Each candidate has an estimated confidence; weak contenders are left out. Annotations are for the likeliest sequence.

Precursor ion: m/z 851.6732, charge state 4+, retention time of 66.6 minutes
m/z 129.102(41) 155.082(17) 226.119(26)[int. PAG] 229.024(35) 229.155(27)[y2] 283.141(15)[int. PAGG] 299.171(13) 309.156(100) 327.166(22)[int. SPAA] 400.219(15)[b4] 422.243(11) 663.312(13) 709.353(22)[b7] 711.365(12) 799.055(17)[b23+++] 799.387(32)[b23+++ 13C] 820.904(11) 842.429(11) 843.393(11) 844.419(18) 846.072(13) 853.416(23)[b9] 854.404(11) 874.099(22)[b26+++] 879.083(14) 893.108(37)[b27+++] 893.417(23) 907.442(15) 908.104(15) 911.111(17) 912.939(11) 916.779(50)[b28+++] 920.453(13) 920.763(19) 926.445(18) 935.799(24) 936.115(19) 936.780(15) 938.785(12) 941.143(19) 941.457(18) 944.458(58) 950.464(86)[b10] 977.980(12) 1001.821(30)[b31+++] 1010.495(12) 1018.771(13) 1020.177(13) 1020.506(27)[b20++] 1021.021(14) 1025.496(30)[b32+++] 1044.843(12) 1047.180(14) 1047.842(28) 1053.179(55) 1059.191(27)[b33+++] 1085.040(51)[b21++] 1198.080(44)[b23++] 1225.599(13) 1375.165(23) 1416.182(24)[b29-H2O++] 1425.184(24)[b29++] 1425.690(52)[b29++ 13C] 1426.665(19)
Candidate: KSPSPPDGSPAATPEIRVN[Deamidated]HEPEPAGGATPGATLP (leaning, 75%)

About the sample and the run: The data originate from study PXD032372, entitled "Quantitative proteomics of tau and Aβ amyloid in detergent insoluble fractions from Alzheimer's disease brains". Sample source (organism): Homo sapiens. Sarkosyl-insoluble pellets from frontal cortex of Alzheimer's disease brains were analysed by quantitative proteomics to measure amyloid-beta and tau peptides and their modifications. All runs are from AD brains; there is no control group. 1% sarkosyl extraction of frontal cortex, 100,000g pellet, trypsin or Lys-N digestion, stable isotope labelled standards, label-free LC-MS/MS on Orbitrap. Sample conditions: material: frontal cortex; clinical group: Alzheimer's disease. The peptides result from digestion with Lys-N. These are HCD spectra acquired on Orbitrap Eclipse.